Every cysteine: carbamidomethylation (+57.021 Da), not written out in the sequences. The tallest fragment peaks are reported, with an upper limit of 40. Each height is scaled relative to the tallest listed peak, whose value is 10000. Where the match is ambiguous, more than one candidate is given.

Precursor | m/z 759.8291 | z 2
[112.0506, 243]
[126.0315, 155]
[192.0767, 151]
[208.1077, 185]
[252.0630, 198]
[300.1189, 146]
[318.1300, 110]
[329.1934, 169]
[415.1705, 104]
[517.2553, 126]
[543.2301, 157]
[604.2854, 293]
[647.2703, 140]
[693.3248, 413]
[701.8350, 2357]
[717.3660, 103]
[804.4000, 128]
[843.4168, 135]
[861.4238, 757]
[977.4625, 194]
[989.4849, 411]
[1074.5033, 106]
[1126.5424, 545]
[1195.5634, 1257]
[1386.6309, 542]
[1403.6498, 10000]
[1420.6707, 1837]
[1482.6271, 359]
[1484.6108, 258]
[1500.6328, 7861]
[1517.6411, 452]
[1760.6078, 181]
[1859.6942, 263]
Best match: QPS(ph)HQGSISGMGPR (confidence 0.90)
PTMs: phosphorylation on S3; Precursor error: -0.6 ppm; Intensity explained: 14%; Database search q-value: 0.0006; Species: Exaiptasia diaphana; Precursor neutral mass: 1517.644 Da
Annotation:
[112.0506, 243] <unassigned>
[126.0315, 155] <unassigned>
[192.0767, 151] <unassigned>
[208.1077, 185] <b2-H2O>
[252.0630, 198] <unassigned>
[300.1189, 146] <unassigned>
[318.1300, 110] <unassigned>
[329.1934, 169] <y3>
[415.1705, 104] <unassigned>
[517.2553, 126] <y5>
[543.2301, 157] <unassigned>
[604.2854, 293] <y6>
[647.2703, 140] <y12++>
[693.3248, 413] <unassigned>
[701.8350, 2357] <unassigned>
[717.3660, 103] <y7>
[804.4000, 128] <y8>
[843.4168, 135] <y9-H2O>
[861.4238, 757] <y9>
[977.4625, 194] <unassigned>
[989.4849, 411] <y10>
[1074.5033, 106] <unassigned>
[1126.5424, 545] <y11>
[1195.5634, 1257] <y12-H3PO4>
[1386.6309, 542] <unassigned>
[1403.6498, 10000] <unassigned>
[1420.6707, 1837] <unassigned>
[1482.6271, 359] <unassigned>
[1484.6108, 258] <unassigned>
[1500.6328, 7861] <unassigned>
[1517.6411, 452] <unassigned>
[1760.6078, 181] <unassigned>
[1859.6942, 263] <unassigned>

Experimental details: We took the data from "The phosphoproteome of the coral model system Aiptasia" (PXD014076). This one is from Exaiptasia diaphana. Recorded for this sample: material: whole anemones; extract: TiO2 phosphopeptide enrichment after high pH fractionation. Protease used: trypsin. Processing: isotope clusters collapsed and converted to charge 1; other peaks left as measured.